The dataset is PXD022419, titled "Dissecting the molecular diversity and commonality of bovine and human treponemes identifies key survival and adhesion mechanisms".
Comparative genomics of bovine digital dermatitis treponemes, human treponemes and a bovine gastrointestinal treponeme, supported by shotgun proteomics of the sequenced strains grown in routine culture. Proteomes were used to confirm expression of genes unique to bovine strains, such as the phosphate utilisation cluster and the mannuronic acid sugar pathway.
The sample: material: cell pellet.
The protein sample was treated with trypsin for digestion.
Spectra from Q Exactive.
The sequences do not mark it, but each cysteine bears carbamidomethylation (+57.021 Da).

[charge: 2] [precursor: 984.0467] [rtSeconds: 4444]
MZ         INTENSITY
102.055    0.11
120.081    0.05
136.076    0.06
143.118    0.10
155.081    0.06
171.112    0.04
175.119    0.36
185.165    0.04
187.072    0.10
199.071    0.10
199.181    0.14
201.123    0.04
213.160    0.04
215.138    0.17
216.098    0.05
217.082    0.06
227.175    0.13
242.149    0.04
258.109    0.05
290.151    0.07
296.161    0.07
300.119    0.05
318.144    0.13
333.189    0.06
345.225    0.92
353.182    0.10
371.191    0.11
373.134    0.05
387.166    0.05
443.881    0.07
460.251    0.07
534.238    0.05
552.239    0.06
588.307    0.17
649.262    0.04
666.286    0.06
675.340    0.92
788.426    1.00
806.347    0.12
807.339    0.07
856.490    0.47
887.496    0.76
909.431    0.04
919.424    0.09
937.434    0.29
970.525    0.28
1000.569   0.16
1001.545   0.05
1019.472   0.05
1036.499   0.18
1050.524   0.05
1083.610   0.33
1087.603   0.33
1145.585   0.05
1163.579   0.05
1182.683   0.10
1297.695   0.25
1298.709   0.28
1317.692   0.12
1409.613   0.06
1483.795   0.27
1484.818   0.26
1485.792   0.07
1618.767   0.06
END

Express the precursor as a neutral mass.
1966.079 Da, which is the difference m/z − 1.00728 multiplied by 2.

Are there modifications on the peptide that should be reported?
Nope.

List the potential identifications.
* EIAGISVDVLNPELAITGR (prob. 99%)

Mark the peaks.
- a1+, 102.055
- y1+, 175.119
- a2+, 215.138
- int(IAG), 242.149
- b3-H2O+, 296.161
- y3+, 333.189
- b4-H2O+, 353.182
- b4+, 371.191
- y8+, 856.490
- y9+, 970.525
- y10+, 1083.610
- y11+, 1182.683
- y12+, 1297.695
- y12+ 13C, 1298.709
- y14+, 1483.795
Likely also present: ILPGYSFNGTIVAGEDTESLVLSQDGIR/3 at m/z 984.51, with b2+ 227.175, y3+ 345.225, y4+ 460.251, y5+ 588.307, y6+ 675.340, y7+ 788.426, y8+ 887.496, y9+ 1000.569, b10+ 1050.524, y10+ 1087.603, y12+ 1317.692